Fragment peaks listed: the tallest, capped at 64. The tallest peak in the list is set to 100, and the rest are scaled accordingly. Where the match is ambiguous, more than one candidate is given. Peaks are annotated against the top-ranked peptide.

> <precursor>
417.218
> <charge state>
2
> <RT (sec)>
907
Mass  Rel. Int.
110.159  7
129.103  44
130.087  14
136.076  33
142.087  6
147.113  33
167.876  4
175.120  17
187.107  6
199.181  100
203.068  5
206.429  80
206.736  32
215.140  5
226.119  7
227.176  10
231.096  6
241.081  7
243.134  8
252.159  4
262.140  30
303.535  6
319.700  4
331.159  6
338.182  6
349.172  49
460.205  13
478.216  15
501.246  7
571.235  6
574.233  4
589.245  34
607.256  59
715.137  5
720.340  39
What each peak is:
y1	147.113
y2	262.140
y3	349.172
y4	478.216
y5	607.256
y6	720.340
b2	227.176
y1-H2O	129.103
y1-NH3	130.087
y3-H2O	331.159
y4-H2O	460.205
y4-NH3²⁺	231.096
y5-H2O	589.245
a2	199.181
SD internal	203.068
LE-CO internal	215.140
LE internal	243.134
Call: LLEESDK (secure)
Chemical formula: C35H60N8O15
Monoisotopic mass: 832.4178 Da
Share of listed intensity explained: 66%
Cleavages seen: 6 of 6
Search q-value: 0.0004
Species: Pyrococcus furiosus
Precursor neutral mass: 832.421 Da

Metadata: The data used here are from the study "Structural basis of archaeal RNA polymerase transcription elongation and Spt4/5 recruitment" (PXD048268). Material from Pyrococcus furiosus was analysed. The sample: material: His-tag affinity eluate from cell lysate; genotype: His-tagged rpoD (RNA polymerase subunit D); treatment: pulldown bait: His-tagged RNA polymerase; time: 12 hours growth; medium: half-strength SME with yeast extract, peptone, pyruvate; setting: 95 °C, anaerobic. Proteolysis: trypsin. Acquired on Q Exactive HF.